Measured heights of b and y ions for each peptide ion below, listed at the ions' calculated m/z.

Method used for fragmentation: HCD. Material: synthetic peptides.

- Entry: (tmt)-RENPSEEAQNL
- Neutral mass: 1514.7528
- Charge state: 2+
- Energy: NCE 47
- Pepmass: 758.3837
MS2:
132.102   11 <y1>,
246.145   10 <y2>,
386.271   24 <b1>,
407.224   38 <b5++>,
471.746   86 <b6++>,
515.314   17 <b2>,
536.267   100 <b7++>,
571.786   22 <b8++>,
629.357   29 <b3>,
635.815   8 <b9++>,
726.410   2 <b4>,
813.442   9 <b5>,
887.411   3 <y8>,
942.484   37 <b6>,
1071.527   36 <b7>,
1142.564   9 <b8>

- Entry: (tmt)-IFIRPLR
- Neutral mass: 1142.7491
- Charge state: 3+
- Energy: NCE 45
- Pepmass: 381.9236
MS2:
175.119   99 <y1>,
193.132   3 <y3++>,
288.203   17 <y2>,
327.724   2 <y5++>,
343.254   100 <b1>,
380.258   3 <b4++>,
385.256   51 <y3>,
401.258   4 <y6++>,
428.784   2 <b5++>,
490.323   40 <b2>,
603.407   6 <b3>

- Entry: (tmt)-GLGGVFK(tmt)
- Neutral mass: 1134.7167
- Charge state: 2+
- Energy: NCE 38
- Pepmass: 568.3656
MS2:
287.192   77 <b1>,
376.276   85 <y1>,
400.276   71 <b2>,
457.297   33 <b3>,
514.319   48 <b4>,
523.344   100 <y2>,
613.387   83 <b5>,
622.413   19 <y3>,
736.456   90 <y5>,
760.456   47 <b6>,
849.540   29 <y6>

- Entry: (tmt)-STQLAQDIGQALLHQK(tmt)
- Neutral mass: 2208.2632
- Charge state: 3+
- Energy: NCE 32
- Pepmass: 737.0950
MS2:
321.200   60 <y3++>,
376.276   40 <y1>,
377.742   20 <y4++>,
434.284   13 <y5++>,
469.803   13 <y6++>,
504.334   73 <y2>,
546.308   20 <b3>,
562.343   13 <y8++>,
618.885   27 <y9++>,
641.393   100 <y3>,
659.393   33 <b4>,
730.430   33 <b5>,
754.477   47 <y4>,
853.475   13 <b14++>,
858.488   13 <b6>,
867.561   20 <y5>,
917.505   13 <b15++>,
938.598   13 <y6>,
973.515   53 <b7>,
1086.599   20 <b8>,
1123.678   13 <y8>,
1143.621   13 <b9>,
1271.679   7 <b10>,
1342.716   7 <b11>,
1455.800   7 <b12>,
1568.885   7 <b13>

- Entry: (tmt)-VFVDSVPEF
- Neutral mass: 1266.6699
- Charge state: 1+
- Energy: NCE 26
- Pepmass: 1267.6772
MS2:
329.239   4 <b1>,
392.182   3 <y3>,
476.307   5 <b2>,
575.375   8 <b3>,
690.402   23 <b4>,
777.434   36 <b5>,
876.503   100 <b6>,
973.556   2 <b7>,
1102.598   7 <b8>

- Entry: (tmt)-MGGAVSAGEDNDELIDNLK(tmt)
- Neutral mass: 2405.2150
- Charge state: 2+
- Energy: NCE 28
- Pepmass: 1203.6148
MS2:
361.211   29 <b1>,
376.276   43 <y1>,
546.291   29 <b4>,
603.403   100 <y3>,
645.359   43 <b5>,
718.430   29 <y4>,
732.391   29 <b6>,
803.428   29 <b7>,
1073.640   29 <y7>,
1104.519   43 <b10>,
1302.710   29 <y9>,
1333.589   29 <b12>

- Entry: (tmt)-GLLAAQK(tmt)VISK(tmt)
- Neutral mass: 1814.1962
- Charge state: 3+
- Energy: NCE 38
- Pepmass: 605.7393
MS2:
287.192   38 <b1>,
376.276   46 <y1>,
400.276   69 <b2>,
463.308   100 <y2>,
513.360   69 <b3>,
516.863   23 <y5++>,
570.879   92 <b7++>,
576.392   92 <y3>,
580.892   38 <y6++>,
584.397   62 <b4>,
616.411   54 <y7++>,
620.413   92 <b8++>,
651.929   69 <y8++>,
655.434   38 <b5>,
675.460   54 <y4>,
676.955   54 <b9++>,
708.471   54 <y9++>,
720.471   23 <b10++>,
765.013   15 <y10++>,
783.493   23 <b6>,
1032.718   15 <y5>

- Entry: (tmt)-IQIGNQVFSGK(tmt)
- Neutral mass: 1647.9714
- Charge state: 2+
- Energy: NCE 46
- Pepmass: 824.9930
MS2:
343.254   98 <b1>,
376.276   16 <y1>,
433.297   19 <y2>,
471.313   100 <b2>,
520.329   23 <y3>,
584.397   13 <b3>,
641.418   12 <b4>,
667.398   18 <y4>,
755.461   17 <b5>,
766.466   5 <y5>,
883.520   9 <b6>,
982.588   1 <b7>,
1065.589   2 <y8>

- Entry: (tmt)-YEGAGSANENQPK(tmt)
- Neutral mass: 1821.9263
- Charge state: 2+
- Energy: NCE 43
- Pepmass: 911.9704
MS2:
376.276   20 <y1>,
393.234   28 <b1>,
473.328   100 <y2>,
522.276   33 <b2>,
579.298   23 <b3>,
601.387   4 <y3>,
650.335   17 <b4>,
651.336   3 <y11++>,
707.356   18 <b5>,
715.430   7 <y4>,
794.388   20 <b6>,
844.473   3 <y5>,
865.425   10 <b7>,
979.468   15 <b8>,
1108.511   9 <b9>,
1222.554   12 <b10>,
1350.612   5 <b11>